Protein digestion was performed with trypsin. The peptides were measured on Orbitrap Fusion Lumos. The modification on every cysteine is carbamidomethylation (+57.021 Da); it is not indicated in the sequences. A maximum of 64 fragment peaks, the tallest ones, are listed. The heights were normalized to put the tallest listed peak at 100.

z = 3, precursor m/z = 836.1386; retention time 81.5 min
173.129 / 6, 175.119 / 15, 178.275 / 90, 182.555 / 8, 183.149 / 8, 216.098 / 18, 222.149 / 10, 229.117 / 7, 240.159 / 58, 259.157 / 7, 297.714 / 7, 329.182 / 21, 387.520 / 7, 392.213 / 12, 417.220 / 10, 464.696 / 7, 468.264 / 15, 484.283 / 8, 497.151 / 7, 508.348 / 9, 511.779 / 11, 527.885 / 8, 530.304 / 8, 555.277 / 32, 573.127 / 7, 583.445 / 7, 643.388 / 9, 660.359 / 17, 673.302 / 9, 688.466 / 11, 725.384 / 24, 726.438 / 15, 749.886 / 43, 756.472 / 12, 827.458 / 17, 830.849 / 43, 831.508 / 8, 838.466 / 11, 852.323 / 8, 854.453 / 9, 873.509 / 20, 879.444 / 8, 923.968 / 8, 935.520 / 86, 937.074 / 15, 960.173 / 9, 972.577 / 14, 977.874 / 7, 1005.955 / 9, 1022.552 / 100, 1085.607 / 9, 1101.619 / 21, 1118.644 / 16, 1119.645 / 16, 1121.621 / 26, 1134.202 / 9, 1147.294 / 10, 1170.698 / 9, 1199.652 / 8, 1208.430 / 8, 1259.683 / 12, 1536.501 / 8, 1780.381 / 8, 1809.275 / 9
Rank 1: LQALNPAINSVALNKRLEGDTLR, 60%
Observed mass: 2505.394 Da
Peak annotations: 175.12 y1, 935.52 b9, 1022.55 b10, 1101.62 b21-NH3^2+, 1121.62 b11